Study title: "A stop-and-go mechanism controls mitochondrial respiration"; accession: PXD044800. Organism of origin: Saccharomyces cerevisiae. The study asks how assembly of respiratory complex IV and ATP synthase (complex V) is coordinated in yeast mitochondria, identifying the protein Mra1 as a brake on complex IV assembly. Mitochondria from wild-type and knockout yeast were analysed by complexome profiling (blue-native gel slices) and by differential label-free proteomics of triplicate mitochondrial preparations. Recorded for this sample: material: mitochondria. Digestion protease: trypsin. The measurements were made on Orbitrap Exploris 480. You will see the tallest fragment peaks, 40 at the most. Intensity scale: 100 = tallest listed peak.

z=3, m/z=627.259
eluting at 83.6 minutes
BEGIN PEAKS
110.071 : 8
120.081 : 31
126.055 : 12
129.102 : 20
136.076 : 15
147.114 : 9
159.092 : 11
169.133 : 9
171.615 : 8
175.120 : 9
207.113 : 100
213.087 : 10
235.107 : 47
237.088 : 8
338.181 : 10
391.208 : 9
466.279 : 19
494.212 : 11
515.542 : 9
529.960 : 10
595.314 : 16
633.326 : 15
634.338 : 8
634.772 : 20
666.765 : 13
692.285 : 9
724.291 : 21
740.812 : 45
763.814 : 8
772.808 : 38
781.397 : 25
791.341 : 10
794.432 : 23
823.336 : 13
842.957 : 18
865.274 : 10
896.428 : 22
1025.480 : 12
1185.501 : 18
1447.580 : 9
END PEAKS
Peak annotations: 147.114 [y1 +K], 466.279 [y3 +YR], 595.314 [y4 +E], 781.397 [y5 +W], 391.208 [y5++], 896.428 [y6 +D], 1025.480 [y7 +E], 1185.501 [y8 +C(cam)], 666.765 [y9++ +M(ox)], 1447.580 [y10 +D], 724.291 [y10++], 772.808 [y11++ +P], 515.542 [y11+++], 823.336 [y12++ +T], 235.107 [b2 +SF], 129.102 [y1-H2O], 634.772 [y9-CH4SO++], 692.285 [y10-CH4SO++], 740.812 [y11-CH4SO++], 763.814 [y11-H2O++], 791.341 [y12-CH4SO++], 207.113 [a2], 213.087 [int. PD], 120.081 [imm(F)], 136.076 [imm(Y)], 159.092 [imm(W)]
Sequence: SFTPDM(ox)C(cam)EDWEYRK
Match confidence: high, 99%
Modifications: oxidation on M6 and carbamidomethylation on C7; Formula: C81H114N20O28S2; Monoisotopic mass: 1878.7553 Da; Cleavages seen: 11 of 13; Taxon: Saccharomyces cerevisiae; Order taken from the database: S1-F2, Y12-R13